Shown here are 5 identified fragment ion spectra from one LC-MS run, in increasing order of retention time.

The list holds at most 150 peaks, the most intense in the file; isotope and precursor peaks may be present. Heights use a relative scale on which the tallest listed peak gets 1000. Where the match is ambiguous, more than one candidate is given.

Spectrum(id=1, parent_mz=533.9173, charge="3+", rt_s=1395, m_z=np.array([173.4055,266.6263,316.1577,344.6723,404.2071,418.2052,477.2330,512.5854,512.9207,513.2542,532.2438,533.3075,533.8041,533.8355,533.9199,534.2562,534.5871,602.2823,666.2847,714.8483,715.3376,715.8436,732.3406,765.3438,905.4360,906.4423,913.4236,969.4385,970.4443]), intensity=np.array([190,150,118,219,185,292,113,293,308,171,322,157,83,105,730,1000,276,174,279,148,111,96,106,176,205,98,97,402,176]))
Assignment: HWAHVGFVEM[Oxidation]GGEK
Certainty: 0.90
Matched peaks: y6 at 666.28 | y7 at 765.34 | y9 at 969.44 | b4 at 532.24 | b4(2+) at 266.63 | b5(2+) at 316.16 | b6(2+) at 344.67 | b7(2+) at 418.21 | y6-CH4SO at 602.28 | y9-CH4SO at 905.44 | precursor-CH4SO(3+) at 512.59 | precursor(3+) at 533.92 | precursor-CH4SO(3+) iso1 at 512.92 | precursor-CH4SO(3+) iso2 at 513.25 | precursor(3+) iso1 at 534.26 | precursor(3+) iso2 at 534.59 | y9-CH4SO iso1 at 906.44 | y9 iso1 at 970.44

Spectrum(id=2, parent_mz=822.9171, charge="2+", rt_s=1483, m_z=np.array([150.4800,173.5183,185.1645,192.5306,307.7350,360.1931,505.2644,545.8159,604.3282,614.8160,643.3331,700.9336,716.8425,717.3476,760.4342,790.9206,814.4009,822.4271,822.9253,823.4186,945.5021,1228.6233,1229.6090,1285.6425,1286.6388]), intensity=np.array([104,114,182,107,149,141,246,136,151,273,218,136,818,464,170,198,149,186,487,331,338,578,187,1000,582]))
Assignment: VIM[Oxidation]GPGENAGVVAATDK
Certainty: 0.90
Matched peaks: y5 at 505.26 | y6 at 604.33 | y10 at 945.50 | y13 at 1228.62 | y13(2+) at 614.82 | y14 at 1285.64 | y14(2+) at 643.33 | y15(2+) at 716.84 | b3 at 360.19 | a2 at 185.16 | precursor-CH4SO(2+) at 790.92 | precursor-NH3(2+) at 814.40 | precursor(2+) at 822.93 | y15(2+) iso1 at 717.35 | y14 iso1 at 1286.64

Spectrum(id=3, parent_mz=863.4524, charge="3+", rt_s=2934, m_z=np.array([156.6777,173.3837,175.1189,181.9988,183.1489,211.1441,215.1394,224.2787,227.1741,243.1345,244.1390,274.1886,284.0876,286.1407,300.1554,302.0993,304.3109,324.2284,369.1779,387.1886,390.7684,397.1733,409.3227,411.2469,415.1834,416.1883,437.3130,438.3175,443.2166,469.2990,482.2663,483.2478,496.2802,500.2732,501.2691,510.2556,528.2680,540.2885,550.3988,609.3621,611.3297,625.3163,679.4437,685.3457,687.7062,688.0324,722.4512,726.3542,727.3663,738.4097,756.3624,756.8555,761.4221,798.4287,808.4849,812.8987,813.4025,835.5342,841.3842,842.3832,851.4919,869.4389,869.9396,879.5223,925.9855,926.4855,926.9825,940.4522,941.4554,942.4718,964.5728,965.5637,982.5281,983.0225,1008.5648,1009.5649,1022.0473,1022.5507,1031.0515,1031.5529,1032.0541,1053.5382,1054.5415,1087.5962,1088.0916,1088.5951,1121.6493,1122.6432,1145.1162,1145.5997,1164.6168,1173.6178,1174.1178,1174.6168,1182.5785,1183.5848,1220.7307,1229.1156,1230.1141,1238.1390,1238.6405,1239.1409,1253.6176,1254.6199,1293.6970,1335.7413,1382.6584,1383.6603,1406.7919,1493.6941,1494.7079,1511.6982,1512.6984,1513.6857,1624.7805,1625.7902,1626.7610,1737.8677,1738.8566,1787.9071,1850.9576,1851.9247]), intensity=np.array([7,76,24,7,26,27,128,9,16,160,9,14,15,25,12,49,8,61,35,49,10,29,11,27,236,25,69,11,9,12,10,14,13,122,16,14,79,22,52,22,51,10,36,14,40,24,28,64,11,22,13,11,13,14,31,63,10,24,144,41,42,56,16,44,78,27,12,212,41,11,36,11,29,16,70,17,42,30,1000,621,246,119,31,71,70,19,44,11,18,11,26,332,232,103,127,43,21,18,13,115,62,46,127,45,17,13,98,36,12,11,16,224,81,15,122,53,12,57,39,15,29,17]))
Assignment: IEGDIPILLIEEAEIVDDAEHVR
Certainty: 0.99
Matched peaks: y1 at 175.12 | y2 at 274.19 | y3 at 411.25 | y4 at 540.29 | y5 at 611.33 | y6 at 726.35 | y7 at 841.38 | y8 at 940.45 | y9 at 1053.54 | y10 at 1182.58 | y11 at 1253.62 | y12 at 1382.66 | y13 at 1511.70 | y13(2+) at 756.36 | y14 at 1624.78 | y14(2+) at 812.90 | y15 at 1737.87 | y15(2+) at 869.44 | y16 at 1850.96 | y16(2+) at 925.99 | y17(2+) at 982.53 | y18(2+) at 1031.05 | y19(2+) at 1087.60 | y20(2+) at 1145.12 | y21(2+) at 1173.62 | y22(2+) at 1238.14 | b2 at 243.13 | b3 at 300.16 | b4 at 415.18 | b5 at 528.27 | b6 at 625.32 | b7 at 738.41 | b8 at 851.49 | b9 at 964.57 | b12 at 1335.74 | b13 at 1406.79 | y13-H2O at 1493.69 | y18-H2O(2+) at 1022.05 | y21-H2O(2+) at 1164.62 | b4-H2O at 397.17 | b5-H2O at 510.26 | a2 at 215.14 | a4 at 387.19 | a5 at 500.27 | internal-IP-CO at 183.15 | internal-IP at 211.14 | internal-IL at 227.17 | internal-EGD-H2O at 284.09 | internal-GDI at 286.14 | internal-EGD at 302.10 | internal-IPI at 324.23 | internal-IPIL at 437.31 | internal-IEEA at 443.22 | internal-PILLI at 550.40 | internal-PILLIE at 679.44 | b2 iso1 at 244.14 | b4 iso1 at 416.19 | internal-IPIL iso1 at 438.32 | y14(2+) iso1 at 813.40 | y7 iso1 at 842.38 | y15(2+) iso1 at 869.94 | y16(2+) iso1 at 926.49 | y16(2+) iso2 at 926.98 | y8 iso1 at 941.46 | y17(2+) iso1 at 983.02 | y18-H2O(2+) iso1 at 1022.55 | y18(2+) iso1 at 1031.55 | y18(2+) iso2 at 1032.05 | y9 iso1 at 1054.54 | y19(2+) iso1 at 1088.09 | y19(2+) iso2 at 1088.60 | y21(2+) iso1 at 1174.12 | y21(2+) iso2 at 1174.62 | y10 iso1 at 1183.58 | y22(2+) iso1 at 1238.64 | y22(2+) iso2 at 1239.14 | y11 iso1 at 1254.62 | y12 iso1 at 1383.66 | y13-H2O iso1 at 1494.71 | y13 iso1 at 1512.70 | y14 iso1 at 1625.79 | y15 iso1 at 1738.86

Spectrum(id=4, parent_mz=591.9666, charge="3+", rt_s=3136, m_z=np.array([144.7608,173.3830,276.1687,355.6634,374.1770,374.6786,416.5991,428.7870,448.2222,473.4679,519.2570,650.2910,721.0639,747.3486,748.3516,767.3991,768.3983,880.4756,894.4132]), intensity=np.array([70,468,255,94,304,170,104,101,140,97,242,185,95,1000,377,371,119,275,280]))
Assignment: ELGDPLAALFPMAGDTR
Certainty: 0.90
Matched peaks: y2 at 276.17 | y4 at 448.22 | y5 at 519.26 | y6 at 650.29 | y7 at 747.35 | y7(2+) at 374.18 | y8 at 894.41 | b8 at 767.40 | b9 at 880.48 | y7(2+) iso1 at 374.68 | y7 iso1 at 748.35 | b8 iso1 at 768.40

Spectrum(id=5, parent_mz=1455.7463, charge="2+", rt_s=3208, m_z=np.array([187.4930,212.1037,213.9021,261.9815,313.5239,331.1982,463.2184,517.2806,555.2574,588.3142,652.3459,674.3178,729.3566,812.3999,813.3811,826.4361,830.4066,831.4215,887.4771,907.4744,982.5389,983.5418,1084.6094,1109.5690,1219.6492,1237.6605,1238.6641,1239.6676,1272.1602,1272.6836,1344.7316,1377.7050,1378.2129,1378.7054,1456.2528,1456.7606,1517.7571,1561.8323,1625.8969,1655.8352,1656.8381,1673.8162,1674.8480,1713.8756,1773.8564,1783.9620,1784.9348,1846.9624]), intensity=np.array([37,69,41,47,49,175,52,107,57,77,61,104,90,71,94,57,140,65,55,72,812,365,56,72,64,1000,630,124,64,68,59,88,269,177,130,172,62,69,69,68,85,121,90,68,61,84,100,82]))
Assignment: GVPNPTYTPSLASSSTIPGTPPTVAWPSK
Certainty: 0.90
Matched peaks: y3 at 331.20 | y4 at 517.28 | y5 at 588.31 | y9 at 982.54 | y12 at 1237.66 | y25(2+) at 1272.16 | y27(2+) at 1377.71 | b7 at 729.36 | b8 at 830.41 | y12-H2O at 1219.65 | b8-H2O at 812.40 | b8-NH3 at 813.38 | b11-H2O at 1109.57 | b17-H2O at 1655.84 | internal-PN at 212.10 | internal-PTYT at 463.22 | internal-PPTVAW at 652.35 | internal-PNPTYT at 674.32 | y9 iso1 at 983.54 | y12 iso1 at 1238.66 | y12 iso2 at 1239.67 | y27(2+) iso1 at 1378.21 | y27(2+) iso2 at 1378.71 | b17-H2O iso1 at 1656.84

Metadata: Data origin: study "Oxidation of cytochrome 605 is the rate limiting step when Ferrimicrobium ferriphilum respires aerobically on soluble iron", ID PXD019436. The sample analysed here came from Ferrimicrobium acidiphilum DSM 19497. The protease here was trypsin. The instrument in this experiment was Orbitrap Fusion; ions were fragmented by HCD.